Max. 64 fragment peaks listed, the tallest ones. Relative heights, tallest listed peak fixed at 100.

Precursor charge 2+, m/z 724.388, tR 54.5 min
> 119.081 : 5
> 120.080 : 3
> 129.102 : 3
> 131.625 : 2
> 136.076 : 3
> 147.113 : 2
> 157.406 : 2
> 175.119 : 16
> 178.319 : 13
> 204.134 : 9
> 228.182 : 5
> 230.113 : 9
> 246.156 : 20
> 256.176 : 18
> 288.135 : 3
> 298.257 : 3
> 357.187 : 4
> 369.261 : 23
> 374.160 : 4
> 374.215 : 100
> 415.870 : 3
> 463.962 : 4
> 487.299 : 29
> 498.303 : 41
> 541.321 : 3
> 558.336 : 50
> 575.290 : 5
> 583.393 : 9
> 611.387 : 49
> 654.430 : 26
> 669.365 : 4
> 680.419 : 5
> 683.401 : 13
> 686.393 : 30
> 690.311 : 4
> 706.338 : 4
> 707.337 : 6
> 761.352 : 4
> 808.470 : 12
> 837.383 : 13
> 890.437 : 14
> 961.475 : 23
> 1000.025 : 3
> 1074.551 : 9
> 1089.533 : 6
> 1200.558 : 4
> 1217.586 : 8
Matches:
#1 RVLEIC(triox)QAIQAR | good, 90%
Mods: trioxidation on C6
Chemical formula: C59H106N20O20S
Calculated monoisotopic mass: 1446.7613 Da
Cleavages seen: 10 of 11
Observed mass: 1446.761 Da
Residues the ladder does not order: R1-V2
Matched peaks: {"175.12": "y1", "246.16": "y2", "374.22": "y3", "487.30": "y4", "558.34": "y5", "686.39": "y6", "837.38": "y7", "256.18": "b2", "369.26": "b3", "498.30": "b4", "611.39": "b5", "890.44": "b7", "961.48": "b8", "1074.55": "b9", "357.19": "y3-NH3", "669.37": "y6-NH3", "228.18": "a2", "583.39": "a5"}

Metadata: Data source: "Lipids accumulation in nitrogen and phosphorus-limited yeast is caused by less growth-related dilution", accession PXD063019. Species in the dataset: Yarrowia lipolytica and Rhodotorula toruloides. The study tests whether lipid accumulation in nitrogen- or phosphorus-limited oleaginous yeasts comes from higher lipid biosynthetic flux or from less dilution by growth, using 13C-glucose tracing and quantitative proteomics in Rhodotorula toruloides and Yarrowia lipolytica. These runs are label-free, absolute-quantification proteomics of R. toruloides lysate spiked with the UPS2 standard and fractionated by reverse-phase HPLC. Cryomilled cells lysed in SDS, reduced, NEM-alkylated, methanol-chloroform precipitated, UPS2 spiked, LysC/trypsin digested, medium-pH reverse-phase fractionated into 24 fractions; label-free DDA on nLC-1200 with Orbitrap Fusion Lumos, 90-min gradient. The sample: strain: IFO0880; material: cells; method: label-free data-dependent acquisition, Orbitrap Fusion Lumos. Enzymatic digestion was performed using trypsin. The spectra were recorded with HCD fragmentation.